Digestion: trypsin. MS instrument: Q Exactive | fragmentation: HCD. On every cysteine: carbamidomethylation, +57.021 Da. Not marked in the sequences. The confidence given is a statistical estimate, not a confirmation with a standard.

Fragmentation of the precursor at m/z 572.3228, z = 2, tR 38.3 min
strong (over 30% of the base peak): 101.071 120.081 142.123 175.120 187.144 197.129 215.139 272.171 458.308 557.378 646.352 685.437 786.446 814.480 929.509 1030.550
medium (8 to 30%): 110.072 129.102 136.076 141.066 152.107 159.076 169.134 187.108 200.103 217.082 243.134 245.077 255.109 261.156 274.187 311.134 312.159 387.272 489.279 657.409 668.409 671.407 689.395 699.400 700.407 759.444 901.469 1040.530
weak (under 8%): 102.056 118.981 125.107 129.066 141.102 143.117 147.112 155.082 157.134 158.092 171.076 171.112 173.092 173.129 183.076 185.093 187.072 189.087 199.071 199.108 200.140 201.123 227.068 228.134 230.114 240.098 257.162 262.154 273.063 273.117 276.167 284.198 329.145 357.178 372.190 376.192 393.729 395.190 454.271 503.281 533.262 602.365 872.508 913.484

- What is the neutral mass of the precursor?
  Subtract 1.00728 from the m/z and multiply the result by 2: 1142.631 Da.

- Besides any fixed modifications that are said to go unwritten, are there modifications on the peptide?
  The answer is no.

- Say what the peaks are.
  175.120: y1 +R, 274.187: y2 +V, 387.272: y3 +L, 458.308: y4 +A, 557.378: y5 +V, 685.437: y6 +Q, 814.480: y7 +E, 929.509: y8 +D, 1030.550: y9 +T, 215.139: b2 +LT, 158.092: y1-NH3, 257.162: y2-NH3, 668.409: y6-NH3, 197.129: b2-H2O, 312.159: b3-H2O, 187.144: a2, 143.117: int. VA-CO, 171.112: int. VA, 189.087: int. TD-CO, 199.071: int. TD-H2O, 200.140: int. QV-CO, 217.082: int. TD, 227.068: int. DE-H2O, 228.134: int. QV, 245.077: int. DE, 284.198: int. VAL, 357.178: int. EQV, 101.071: imm(Q), 102.056: imm(E)

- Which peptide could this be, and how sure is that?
  1. LTDEQVALVR (high)

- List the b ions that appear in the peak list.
  b2.

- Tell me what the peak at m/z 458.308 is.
  You are looking at y4 at m/z 458.308, which corresponds to the last 4 residues (ALVR), charge 1+.

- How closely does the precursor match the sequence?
  The deviation from the calculated m/z of 572.3220 is +1.3 ppm.